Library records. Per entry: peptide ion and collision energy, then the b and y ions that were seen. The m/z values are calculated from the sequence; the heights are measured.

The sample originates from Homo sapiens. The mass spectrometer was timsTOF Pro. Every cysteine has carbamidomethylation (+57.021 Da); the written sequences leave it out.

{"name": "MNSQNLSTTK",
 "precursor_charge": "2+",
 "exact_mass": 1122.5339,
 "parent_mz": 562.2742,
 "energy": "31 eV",
 "peakList": [[246.091,77,"b2+"],[333.123,54,"b3+"],[349.208,97,"y3+"],[436.240,48,"y4+"],[575.224,100,"b5+"],[663.367,58,"y6+"],[791.426,75,"y7+"],[878.458,82,"y8+"],[992.501,7,"y9+"]]}

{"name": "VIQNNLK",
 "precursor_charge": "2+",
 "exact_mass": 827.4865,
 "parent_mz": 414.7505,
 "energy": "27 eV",
 "peakList": [[260.197,10,"y2+"],[374.240,85,"y3+"],[488.283,27,"y4+"],[616.341,100,"y5+"],[729.425,77,"y6+"]]}

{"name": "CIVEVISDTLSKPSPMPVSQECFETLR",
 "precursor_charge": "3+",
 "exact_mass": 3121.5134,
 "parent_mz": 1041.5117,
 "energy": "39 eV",
 "peakList": [[274.122,100,"b2+"],[389.251,43,"y3+"],[502.233,28,"b4+"],[601.301,27,"b5+"],[683.327,35,"y11++"],[714.385,23,"b6+"],[797.374,27,"y13++"],[825.392,23,"y6+"],[889.416,43,"y15++"],[953.464,49,"y16++"],[977.505,31,"b18++"],[996.979,14,"y17++"],[1017.492,26,"b9+"],[1053.522,48,"y18++"],[1169.526,27,"y9+"],[1205.075,27,"y21++"],[1217.608,26,"b11+"],[1261.617,31,"y22++"],[1311.151,25,"y23++"],[1345.703,19,"b12+"],[1365.647,22,"y11+"],[1367.642,18,"b24++"],[1425.207,42,"y25++"]]}

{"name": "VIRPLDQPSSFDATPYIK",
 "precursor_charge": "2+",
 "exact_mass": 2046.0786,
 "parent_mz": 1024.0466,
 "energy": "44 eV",
 "peakList": [[520.313,49,"y4+"],[692.398,100,"y6+"],[694.425,80,"b6+"],[822.483,35,"b7+"],[1240.668,86,"b11+"],[1527.780,38,"b14+"]]}

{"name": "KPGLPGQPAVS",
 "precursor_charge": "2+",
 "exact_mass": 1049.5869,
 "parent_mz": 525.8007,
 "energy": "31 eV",
 "peakList": [[276.155,33,"y3+"],[373.208,38,"y4+"],[396.261,38,"b4+"],[550.335,42,"b6+"],[558.288,4,"y6+"],[655.341,35,"y7+"],[678.393,96,"b7+"],[775.446,33,"b8+"],[846.483,100,"b9+"]]}